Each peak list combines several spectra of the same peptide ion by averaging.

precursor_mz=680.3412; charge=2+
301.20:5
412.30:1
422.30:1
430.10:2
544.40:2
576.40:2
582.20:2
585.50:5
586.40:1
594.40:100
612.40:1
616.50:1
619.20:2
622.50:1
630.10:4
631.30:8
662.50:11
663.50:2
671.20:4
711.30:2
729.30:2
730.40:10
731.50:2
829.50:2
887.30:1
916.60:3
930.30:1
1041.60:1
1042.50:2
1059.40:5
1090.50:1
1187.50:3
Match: TAPSSSVVSNEPGK
Est. probability: 99%
Chemical formula: C56H94N16O23; Intensity explained: 80%; Taxon: Schizosaccharomyces pombe
Labelled peaks: y3 = 301.20, y5 = 544.40, y12-H2O++ = 585.50, y12++ = 594.40, y6 = 631.30, precursor-H2O++ = 671.20, b8-H2O = 711.30, y7 = 730.40, y7 M+1 = 731.50, y9 = 916.60, b11-NH3 = 1042.50, b11 = 1059.40, y12 = 1187.50

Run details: Sample: Schizosaccharomyces pombe. How were the ions fragmented? By CID. The fragment scans are low resolution (about ±0.5 m/z).